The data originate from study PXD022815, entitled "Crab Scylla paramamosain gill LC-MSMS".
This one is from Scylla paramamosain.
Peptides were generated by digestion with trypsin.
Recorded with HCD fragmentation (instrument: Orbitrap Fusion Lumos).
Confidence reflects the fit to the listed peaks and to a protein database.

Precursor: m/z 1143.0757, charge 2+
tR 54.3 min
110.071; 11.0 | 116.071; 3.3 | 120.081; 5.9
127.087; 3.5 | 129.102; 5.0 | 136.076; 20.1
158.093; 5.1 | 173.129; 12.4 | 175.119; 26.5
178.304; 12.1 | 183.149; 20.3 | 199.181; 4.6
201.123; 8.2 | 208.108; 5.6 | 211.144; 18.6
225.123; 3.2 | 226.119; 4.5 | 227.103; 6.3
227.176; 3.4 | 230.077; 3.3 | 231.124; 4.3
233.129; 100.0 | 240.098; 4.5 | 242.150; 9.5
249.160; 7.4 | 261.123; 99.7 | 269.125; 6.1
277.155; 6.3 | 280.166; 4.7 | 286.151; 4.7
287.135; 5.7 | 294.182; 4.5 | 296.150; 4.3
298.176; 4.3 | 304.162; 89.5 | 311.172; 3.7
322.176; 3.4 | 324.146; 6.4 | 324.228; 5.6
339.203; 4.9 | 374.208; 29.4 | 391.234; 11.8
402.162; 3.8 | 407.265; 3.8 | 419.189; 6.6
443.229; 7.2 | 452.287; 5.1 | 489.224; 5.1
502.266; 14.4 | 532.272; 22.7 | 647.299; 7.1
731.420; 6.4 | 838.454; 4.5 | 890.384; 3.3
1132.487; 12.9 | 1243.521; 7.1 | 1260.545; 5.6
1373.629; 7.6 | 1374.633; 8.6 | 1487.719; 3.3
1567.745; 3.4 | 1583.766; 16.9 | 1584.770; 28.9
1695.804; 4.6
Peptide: SIPYLQPIIQGANNEDIDER, probability 0.99
Modifications: none
Cleavages seen: 12 of 19
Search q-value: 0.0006
Neutral mass: 2284.137 Da
Termini: one end was not made by the enzyme
Stretches of unproven order: S1-I2, Y4-Q6, P7-I8, G11-N13, N14-E15
Interpreted peaks:
110.071; 11.0 n/a | 116.071; 3.3 n/a | 120.081; 5.9 n/a
127.087; 3.5 n/a | 129.102; 5.0 n/a | 136.076; 20.1 imm Y
158.093; 5.1 y_1-NH3 | 173.129; 12.4 a_2 | 175.119; 26.5 y_1
178.304; 12.1 n/a | 183.149; 20.3 n/a | 199.181; 4.6 n/a
201.123; 8.2 b_2 | 208.108; 5.6 n/a | 211.144; 18.6 n/a
225.123; 3.2 n/a | 226.119; 4.5 n/a | 227.103; 6.3 n/a
227.176; 3.4 n/a | 230.077; 3.3 n/a | 231.124; 4.3 n/a
233.129; 100.0 n/a | 240.098; 4.5 n/a | 242.150; 9.5 n/a
249.160; 7.4 n/a | 261.123; 99.7 n/a | 269.125; 6.1 n/a
277.155; 6.3 n/a | 280.166; 4.7 b_3-H2O | 286.151; 4.7 y_2-H2O
287.135; 5.7 y_2-NH3 | 294.182; 4.5 n/a | 296.150; 4.3 n/a
298.176; 4.3 b_3 | 304.162; 89.5 y_2 | 311.172; 3.7 n/a
322.176; 3.4 n/a | 324.146; 6.4 n/a | 324.228; 5.6 int(PII)
339.203; 4.9 int(LQP) | 374.208; 29.4 int(IPY) | 391.234; 11.8 n/a
402.162; 3.8 y_3-NH3 | 407.265; 3.8 n/a | 419.189; 6.6 y_3
443.229; 7.2 b_4-H2O | 452.287; 5.1 int(LQPI) | 489.224; 5.1 n/a
502.266; 14.4 int(PYLQ) | 532.272; 22.7 y_4 | 647.299; 7.1 y_5
731.420; 6.4 n/a | 838.454; 4.5 n/a | 890.384; 3.3 y_7
1132.487; 12.9 y_10 | 1243.521; 7.1 y_11-NH3 | 1260.545; 5.6 y_11
1373.629; 7.6 y_12 | 1374.633; 8.6 y_12 isotope | 1487.719; 3.3 n/a
1567.745; 3.4 n/a | 1583.766; 16.9 y_14 | 1584.770; 28.9 y_14 isotope
1695.804; 4.6 n/a